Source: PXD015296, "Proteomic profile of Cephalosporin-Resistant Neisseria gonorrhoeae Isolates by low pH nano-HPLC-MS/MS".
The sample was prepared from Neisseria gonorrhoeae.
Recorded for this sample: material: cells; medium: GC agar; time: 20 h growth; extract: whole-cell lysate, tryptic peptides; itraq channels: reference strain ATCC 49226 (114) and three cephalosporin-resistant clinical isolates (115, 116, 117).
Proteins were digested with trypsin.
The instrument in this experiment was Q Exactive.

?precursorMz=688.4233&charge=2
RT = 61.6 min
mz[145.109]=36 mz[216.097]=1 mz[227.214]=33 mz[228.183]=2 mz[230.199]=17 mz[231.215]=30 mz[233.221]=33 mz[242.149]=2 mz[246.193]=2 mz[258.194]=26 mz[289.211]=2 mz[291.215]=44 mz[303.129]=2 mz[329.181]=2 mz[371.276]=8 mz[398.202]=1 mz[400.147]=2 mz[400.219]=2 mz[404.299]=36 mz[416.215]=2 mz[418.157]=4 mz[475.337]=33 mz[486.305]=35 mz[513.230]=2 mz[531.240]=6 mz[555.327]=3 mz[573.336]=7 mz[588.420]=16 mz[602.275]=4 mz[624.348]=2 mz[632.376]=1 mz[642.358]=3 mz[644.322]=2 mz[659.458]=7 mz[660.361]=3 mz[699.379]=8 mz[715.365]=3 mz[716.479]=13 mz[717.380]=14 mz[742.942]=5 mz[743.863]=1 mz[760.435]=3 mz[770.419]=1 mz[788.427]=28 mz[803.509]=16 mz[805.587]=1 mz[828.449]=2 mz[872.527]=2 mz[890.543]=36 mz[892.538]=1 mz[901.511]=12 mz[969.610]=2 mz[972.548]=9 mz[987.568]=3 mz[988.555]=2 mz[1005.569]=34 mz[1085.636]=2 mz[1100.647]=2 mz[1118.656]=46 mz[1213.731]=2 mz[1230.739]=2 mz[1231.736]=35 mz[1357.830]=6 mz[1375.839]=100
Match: [+144.1021]-IIDSSGALALK[+144.1021]
Estimated probability: 0.99
Other possibilities: none
Chemical formula: C56[13C]6H110N14[15N]2O18; Theoretical neutral mass: 1374.8326 Da; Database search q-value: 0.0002; Order not fixed by the main ion series: none
Labelled peaks: 1375.839: p, 1118.656: y10, 291.215: y1, 404.299: y2, 145.109: intact tag, 890.543: y8, 486.305: b3, 1005.569: y9, 475.337: y3, 788.427: b7, 258.194: b1, 230.199: a1, 588.420: y4, 803.509: y7, 716.479: y6, 901.511: b8, 972.548: b9, 699.379: b6-H2O, 371.276: b2, 659.458: y5, 573.336: b4, 555.327: b4-H2O, 642.358: b5-H2O, 760.435: a7, 987.568: y9-H2O, 1100.647: y10-H2O, 303.129: SSGA internal, 242.149: GAL internal, 872.527: y8-H2O, 1085.636: b10, 329.181: SGAL internal, 770.419: b7-H2O, 216.097: SGA internal